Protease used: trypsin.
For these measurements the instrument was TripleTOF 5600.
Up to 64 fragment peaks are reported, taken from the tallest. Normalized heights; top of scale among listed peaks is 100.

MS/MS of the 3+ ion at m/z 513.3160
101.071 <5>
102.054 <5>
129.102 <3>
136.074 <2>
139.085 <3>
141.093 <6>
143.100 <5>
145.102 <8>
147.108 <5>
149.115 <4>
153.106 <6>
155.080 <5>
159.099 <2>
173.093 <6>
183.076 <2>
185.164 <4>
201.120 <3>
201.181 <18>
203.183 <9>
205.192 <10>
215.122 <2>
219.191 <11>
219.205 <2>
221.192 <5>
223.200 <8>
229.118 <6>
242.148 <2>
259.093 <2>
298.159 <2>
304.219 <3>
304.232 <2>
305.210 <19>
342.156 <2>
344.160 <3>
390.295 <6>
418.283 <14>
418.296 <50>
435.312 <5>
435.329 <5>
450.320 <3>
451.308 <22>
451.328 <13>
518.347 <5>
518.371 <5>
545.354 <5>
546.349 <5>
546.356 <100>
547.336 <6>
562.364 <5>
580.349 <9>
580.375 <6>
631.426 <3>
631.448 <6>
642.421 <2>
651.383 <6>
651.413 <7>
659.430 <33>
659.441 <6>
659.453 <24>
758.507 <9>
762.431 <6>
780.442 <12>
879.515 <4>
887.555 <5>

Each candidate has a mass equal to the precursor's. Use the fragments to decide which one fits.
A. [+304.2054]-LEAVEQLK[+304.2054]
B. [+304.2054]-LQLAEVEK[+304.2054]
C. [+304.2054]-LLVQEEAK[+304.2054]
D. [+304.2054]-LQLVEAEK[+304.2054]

[+304.2054]-LQLVEAEK[+304.2054], listed as D.

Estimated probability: 98%
Ions assigned: 780.442 is y4, 879.515 is y5, 418.296 is b1, 546.356 is b2, 659.441 is b3, 758.507 is b4, 887.555 is b5, 762.431 is y4-18, 642.421 is b3-17, 631.448 is a3, 101.071 is imm. Q, 102.054 is imm. E, 305.210 is intact tag